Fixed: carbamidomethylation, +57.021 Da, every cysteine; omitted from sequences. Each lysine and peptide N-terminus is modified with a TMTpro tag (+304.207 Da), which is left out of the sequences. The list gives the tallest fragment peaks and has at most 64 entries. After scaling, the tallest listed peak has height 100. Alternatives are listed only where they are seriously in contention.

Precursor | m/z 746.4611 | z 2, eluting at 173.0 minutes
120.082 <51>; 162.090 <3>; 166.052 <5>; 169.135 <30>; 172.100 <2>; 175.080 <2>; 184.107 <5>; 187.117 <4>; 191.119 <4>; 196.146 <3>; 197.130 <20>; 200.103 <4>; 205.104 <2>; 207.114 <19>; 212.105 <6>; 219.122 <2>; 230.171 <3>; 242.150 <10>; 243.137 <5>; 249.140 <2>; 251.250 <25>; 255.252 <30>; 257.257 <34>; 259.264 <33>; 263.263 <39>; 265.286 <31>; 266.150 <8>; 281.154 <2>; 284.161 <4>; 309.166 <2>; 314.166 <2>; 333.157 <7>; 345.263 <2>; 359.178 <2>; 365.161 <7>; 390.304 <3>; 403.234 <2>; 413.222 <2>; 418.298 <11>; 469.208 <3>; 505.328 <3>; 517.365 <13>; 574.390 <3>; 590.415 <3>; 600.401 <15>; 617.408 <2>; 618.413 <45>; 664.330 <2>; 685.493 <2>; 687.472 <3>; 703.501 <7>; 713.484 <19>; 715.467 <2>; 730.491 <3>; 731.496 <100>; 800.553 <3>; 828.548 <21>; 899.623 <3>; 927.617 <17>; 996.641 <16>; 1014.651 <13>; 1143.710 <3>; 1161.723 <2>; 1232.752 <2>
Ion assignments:
| m/z | ion |
|---|---|
| 731.496 | b4 |
| 120.082 | imm. F |
| 618.413 | b3 |
| 169.135 | PV-CO internal |
| 828.548 | b5 |
| 197.130 | PV internal |
| 713.484 | b4-H2O |
| 927.617 | b6 |
| 996.641 | b7-H2O |
| 600.401 | b3-H2O |
| 517.365 | b2 |
| 1014.651 | b7 |
| 418.298 | b1 |
| 242.150 | y2-H2O |
| 266.150 | PVS-H2O internal |
| 703.501 | a4 |
| 200.103 | AQ internal |
| 284.161 | PVS internal |
| 1143.710 | b8-H2O |
| 390.304 | a1 |
| 800.553 | a5 |
| 590.415 | a3 |
| 899.623 | a6 |
| 1161.723 | b8 |
| 1232.752 | b9 |
Proposed peptides:
1) LVTLPVSFAQL - very strong, 99%
Mods: only the fixed ones
Elemental formula: C65[13C]7H119N13[15N]2O18
Calculated monoisotopic mass: 1490.9033 Da
Precursor error: +2.9 ppm
Explained intensity: 58%
Backbone bonds with an ion: 9 of 10
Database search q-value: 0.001
Termini: one end was not made by the enzyme
Order not shown by the fragments: Q10-L11

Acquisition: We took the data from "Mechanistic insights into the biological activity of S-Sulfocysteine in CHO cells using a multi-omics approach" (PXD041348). organism=Cricetulus griseus. Recorded for this sample: run type: fraction series; strain: CHO-K1 GS; material: cells; extract: tryptic peptides, high pH reversed-phase fraction; fraction: fraction 4. The protease here was trypsin. Spectra from timsTOF Pro.